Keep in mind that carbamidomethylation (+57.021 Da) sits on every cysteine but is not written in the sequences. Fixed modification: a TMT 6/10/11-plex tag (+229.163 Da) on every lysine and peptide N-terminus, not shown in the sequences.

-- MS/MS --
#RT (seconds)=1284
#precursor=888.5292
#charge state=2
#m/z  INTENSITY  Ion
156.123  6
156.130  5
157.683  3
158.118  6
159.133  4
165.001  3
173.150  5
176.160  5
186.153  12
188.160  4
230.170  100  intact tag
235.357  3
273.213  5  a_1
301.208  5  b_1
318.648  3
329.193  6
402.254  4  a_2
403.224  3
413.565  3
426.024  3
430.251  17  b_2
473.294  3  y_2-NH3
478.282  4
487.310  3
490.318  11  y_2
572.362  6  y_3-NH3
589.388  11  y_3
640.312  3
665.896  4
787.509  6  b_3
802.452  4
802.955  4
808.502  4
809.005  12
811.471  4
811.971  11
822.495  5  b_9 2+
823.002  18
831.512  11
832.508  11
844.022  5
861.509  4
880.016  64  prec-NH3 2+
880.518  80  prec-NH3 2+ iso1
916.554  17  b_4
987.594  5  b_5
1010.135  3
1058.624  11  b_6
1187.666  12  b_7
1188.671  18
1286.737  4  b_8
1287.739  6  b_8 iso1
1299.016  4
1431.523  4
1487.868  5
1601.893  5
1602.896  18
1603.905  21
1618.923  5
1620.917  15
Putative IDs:
#1 AEKEAAEVKN [99%]
PTMs: only the fixed ones
Formula: C69[13C]12H137N16[15N]3O24
Calculated mass: 1775.0397 Da
Explained intensity: 58%
Bond coverage: 9 of 9
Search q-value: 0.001
Source protein: Mitochondrial proton/calcium exchanger protein (Letm1, Q9Z2I0)
Location: 729-738
Taxon: Mus musculus

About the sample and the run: The biological material was derived from Mus musculus. Experimental condition: strain: C57BL/6 background; material: tibialis anterior muscle; health: mixed: healthy and Duchenne muscular dystrophy models; time: 16 weeks of age; multiplexed genotypes: wild type, mdx, mdx52 (3 mice each); fraction: IEF fraction 67. Proteolysis: trypsin. For these measurements the instrument was Q Exactive and fragmentation was done by HCD.